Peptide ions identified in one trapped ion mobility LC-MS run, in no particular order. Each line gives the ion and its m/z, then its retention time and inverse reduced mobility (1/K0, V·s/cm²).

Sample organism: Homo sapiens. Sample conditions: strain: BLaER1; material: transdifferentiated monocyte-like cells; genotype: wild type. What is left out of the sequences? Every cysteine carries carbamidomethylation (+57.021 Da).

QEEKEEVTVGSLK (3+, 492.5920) RT 20.0 min; 1/K0 = 0.815
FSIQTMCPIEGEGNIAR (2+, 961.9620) RT 69.0 min; 1/K0 = 1.135
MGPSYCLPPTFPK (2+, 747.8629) RT 65.8 min; 1/K0 = 0.992
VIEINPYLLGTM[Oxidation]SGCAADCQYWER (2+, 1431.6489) RT 83.4 min; 1/K0 = 1.377
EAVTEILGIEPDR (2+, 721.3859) RT 71.6 min; 1/K0 = 0.977
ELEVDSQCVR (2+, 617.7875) RT 24.3 min; 1/K0 = 0.934
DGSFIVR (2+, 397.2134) RT 32.5 min; 1/K0 = 0.749
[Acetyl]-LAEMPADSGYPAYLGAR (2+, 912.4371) RT 71.9 min; 1/K0 = 1.090
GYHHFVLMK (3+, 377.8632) RT 20.0 min; 1/K0 = 0.729
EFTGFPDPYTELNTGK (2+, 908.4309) RT 75.0 min; 1/K0 = 1.097
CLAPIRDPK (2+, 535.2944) RT 14.8 min; 1/K0 = 0.893
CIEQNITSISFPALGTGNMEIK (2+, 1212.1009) RT 85.0 min; 1/K0 = 1.302
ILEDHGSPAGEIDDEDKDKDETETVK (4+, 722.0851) RT 29.2 min; 1/K0 = 0.934
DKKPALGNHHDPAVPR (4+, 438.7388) RT 7.7 min; 1/K0 = 0.799
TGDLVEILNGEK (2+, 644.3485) RT 65.7 min; 1/K0 = 0.943
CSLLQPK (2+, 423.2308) RT 24.3 min; 1/K0 = 0.763
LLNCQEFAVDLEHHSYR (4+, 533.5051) RT 60.4 min; 1/K0 = 0.808
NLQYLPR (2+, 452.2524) RT 32.5 min; 1/K0 = 0.804
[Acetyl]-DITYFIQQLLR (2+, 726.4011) RT 95.3 min; 1/K0 = 1.021
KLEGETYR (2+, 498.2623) RT 7.0 min; 1/K0 = 0.850
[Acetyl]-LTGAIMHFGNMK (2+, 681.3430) RT 50.7 min; 1/K0 = 0.980
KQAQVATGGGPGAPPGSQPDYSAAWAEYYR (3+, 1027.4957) RT 63.5 min; 1/K0 = 1.003
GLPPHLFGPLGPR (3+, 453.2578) RT 64.5 min; 1/K0 = 0.782
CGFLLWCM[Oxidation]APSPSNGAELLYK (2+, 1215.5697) RT 86.7 min; 1/K0 = 1.304
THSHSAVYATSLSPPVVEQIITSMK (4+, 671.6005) RT 83.3 min; 1/K0 = 0.925
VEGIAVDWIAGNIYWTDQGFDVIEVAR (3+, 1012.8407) RT 92.9 min; 1/K0 = 1.224
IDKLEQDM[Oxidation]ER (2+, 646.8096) RT 8.1 min; 1/K0 = 0.939
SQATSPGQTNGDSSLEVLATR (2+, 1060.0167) RT 48.6 min; 1/K0 = 1.175
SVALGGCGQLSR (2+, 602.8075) RT 26.4 min; 1/K0 = 0.908
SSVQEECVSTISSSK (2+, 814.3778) RT 23.6 min; 1/K0 = 1.032
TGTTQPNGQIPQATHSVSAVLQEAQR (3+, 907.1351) RT 62.1 min; 1/K0 = 1.000
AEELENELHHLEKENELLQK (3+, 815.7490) RT 65.1 min; 1/K0 = 0.973
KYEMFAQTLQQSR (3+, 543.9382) RT 41.2 min; 1/K0 = 0.812
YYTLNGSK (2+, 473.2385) RT 16.0 min; 1/K0 = 0.825
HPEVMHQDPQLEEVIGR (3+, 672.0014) RT 45.4 min; 1/K0 = 0.866
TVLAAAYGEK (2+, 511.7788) RT 25.7 min; 1/K0 = 0.850
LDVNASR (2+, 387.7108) RT 49.1 min; 1/K0 = 0.756
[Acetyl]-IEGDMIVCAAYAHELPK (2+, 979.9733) RT 75.2 min; 1/K0 = 1.236
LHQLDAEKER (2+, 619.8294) RT 6.7 min; 1/K0 = 0.956
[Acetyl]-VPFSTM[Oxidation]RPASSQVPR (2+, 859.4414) RT 51.9 min; 1/K0 = 1.089
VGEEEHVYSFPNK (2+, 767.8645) RT 30.6 min; 1/K0 = 1.015